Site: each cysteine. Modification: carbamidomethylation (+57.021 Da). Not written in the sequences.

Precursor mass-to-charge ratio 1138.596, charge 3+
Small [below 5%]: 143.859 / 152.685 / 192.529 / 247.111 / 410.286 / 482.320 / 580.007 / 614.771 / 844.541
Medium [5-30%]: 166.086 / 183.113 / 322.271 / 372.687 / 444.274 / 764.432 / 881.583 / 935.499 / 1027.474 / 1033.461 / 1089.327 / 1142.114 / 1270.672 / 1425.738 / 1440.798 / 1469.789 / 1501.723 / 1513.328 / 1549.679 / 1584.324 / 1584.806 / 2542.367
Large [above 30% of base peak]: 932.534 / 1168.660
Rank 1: VM[+15.9949]GSSGPLEASVLVTIEASGSSAVHVPAPGGAPPIR - 0.60; anything else - 0.40
Observed mass: 3412.766 Da
Fragment matches:
b2-64: 183.11
b2: 247.11
y8: 764.43
y10: 932.53
y24(2+): 1142.11
y12: 1168.66
y27(2+): 1270.67
y34(2+): 1584.32

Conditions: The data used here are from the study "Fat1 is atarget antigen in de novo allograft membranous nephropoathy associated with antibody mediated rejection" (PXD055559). The sample was prepared from Homo sapiens. The sample: material: kidney allograft glomeruli (laser-microdissected, FFPE). For digestion, trypsin was used. Source instrument: Q Exactive.